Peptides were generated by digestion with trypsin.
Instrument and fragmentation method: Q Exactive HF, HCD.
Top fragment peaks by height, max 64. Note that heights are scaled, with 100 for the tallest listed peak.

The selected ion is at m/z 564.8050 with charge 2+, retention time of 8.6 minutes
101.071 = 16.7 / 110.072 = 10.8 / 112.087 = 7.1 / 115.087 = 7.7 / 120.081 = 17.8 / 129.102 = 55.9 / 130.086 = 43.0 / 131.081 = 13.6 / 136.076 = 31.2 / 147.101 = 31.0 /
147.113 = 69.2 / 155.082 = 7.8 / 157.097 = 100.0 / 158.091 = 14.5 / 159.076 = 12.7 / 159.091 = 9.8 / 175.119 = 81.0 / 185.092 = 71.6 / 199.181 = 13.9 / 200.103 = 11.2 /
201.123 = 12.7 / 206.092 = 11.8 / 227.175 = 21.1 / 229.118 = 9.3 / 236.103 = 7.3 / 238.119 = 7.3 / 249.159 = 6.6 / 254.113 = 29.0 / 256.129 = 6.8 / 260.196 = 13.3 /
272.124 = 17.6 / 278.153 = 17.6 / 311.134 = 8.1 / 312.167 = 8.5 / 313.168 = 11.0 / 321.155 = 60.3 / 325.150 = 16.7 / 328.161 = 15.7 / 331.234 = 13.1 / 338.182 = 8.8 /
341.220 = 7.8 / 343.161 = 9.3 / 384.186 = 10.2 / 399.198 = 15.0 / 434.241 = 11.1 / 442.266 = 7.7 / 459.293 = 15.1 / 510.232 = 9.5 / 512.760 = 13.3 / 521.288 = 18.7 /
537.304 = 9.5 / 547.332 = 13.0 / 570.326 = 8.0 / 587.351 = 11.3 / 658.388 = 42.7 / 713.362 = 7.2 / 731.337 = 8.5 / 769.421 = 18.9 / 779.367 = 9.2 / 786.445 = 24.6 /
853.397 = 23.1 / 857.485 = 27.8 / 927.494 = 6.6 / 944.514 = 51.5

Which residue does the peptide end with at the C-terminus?
The residue is lysine (K).

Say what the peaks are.
147.113 [y1] | 260.196 [y2] | 331.234 [y3] | 459.293 [y4] | 587.351 [y5] | 658.388 [y6] | 786.445 [y7] | 857.485 [y8] | 944.514 [y9] | 521.288 [y10^2] | 185.092 [b2] | 272.124 [b3] | 343.161 [b4] | 129.102 [y1-H2O] | 130.086 [y1-NH3] | 442.266 [y4-NH3] | 570.326 [y5-NH3] | 769.421 [y7-NH3] | 927.494 [y9-NH3] | 254.113 [b3-H2O] | 325.150 [b4-H2O] | 157.097 [a2] | 131.081 [internal-SA-CO] | 159.076 [internal-SA] | 200.103 [internal-AQ] | 238.119 [internal-PSA-H2O] | 256.129 [internal-PSA] | 328.161 [internal-QAQ] | 384.186 [internal-PSAQ] | 399.198 [internal-AQAQ] | 101.071 [immonium Q]

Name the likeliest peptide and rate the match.
1. SPSAQAQQAIK (confidence 99%)